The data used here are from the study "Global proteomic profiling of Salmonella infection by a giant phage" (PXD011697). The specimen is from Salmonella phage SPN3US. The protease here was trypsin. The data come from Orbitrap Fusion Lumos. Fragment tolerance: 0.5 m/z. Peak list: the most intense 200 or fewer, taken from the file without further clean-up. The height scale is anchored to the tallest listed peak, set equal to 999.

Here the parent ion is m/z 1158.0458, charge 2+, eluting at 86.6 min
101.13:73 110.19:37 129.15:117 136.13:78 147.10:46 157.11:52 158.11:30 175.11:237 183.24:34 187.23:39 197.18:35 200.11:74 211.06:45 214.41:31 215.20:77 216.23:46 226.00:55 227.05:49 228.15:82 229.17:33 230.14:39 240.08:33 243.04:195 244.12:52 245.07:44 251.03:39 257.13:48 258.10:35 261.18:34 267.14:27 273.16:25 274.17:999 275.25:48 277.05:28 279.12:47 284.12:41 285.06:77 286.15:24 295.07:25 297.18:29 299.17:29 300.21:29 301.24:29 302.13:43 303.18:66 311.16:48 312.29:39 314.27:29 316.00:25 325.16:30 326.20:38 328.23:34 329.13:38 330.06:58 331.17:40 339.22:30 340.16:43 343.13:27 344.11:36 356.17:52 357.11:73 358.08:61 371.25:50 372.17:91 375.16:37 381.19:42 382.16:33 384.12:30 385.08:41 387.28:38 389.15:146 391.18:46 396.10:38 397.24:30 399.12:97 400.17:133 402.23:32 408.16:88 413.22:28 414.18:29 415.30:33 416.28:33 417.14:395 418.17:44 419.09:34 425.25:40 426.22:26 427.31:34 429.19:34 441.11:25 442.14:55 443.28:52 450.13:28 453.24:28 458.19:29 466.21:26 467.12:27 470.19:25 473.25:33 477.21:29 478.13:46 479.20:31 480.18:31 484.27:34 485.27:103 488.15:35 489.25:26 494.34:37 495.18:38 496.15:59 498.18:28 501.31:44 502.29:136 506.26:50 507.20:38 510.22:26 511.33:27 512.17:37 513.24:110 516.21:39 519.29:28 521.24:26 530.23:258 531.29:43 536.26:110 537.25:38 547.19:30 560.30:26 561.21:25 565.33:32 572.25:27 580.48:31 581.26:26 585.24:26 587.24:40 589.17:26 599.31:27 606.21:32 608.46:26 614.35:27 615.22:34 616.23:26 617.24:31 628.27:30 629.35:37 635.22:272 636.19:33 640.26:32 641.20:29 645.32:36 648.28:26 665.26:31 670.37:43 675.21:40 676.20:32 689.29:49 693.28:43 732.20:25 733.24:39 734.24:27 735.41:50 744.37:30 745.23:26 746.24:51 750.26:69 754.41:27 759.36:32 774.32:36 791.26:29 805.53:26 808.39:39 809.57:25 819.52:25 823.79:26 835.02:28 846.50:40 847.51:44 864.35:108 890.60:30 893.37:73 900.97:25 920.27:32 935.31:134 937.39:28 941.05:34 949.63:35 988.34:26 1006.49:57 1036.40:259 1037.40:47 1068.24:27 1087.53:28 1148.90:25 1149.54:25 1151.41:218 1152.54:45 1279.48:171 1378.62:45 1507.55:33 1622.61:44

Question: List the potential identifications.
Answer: SSQNIYDEVKDTANDVFDVR (0.99)

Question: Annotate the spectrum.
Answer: a2 (147.10); y1 or b2 (175.11); y2-NH3 (257.13); y2 (274.17); b3-H2O (285.06); y3-NH3 (372.17); y3 (389.15); b4-H2O (399.12); b4-NH3 (400.17); b4 (417.14); b4 iso1 (418.17); a5 (502.29); b5-H2O (512.17); b5-NH3 (513.24); b5 (530.23); b5 iso1 (531.29); y4 (536.26); y4 iso1 (537.25); y5-H2O (617.24); y5 (635.22); y5 iso1 (636.19); a6 (665.26); b6-H2O (675.21); b6 (693.28); y6 (750.26); b7-NH3 (791.26); y7 (864.35); b8-NH3 (920.27); y8 (935.31); b8 (937.39); b9 or y9 (1036.40); y10 (1151.41); y10 iso1 (1152.54); b11 or y11 (1279.48); y12 (1378.62)

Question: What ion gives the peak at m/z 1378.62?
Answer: m/z 1378.62, ion y12, the last 12 residues (VKDTANDVFDVR), charge 1+.

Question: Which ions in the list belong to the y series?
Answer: y2, y3, y4, y5, y6, y7, y8, y10 and y12.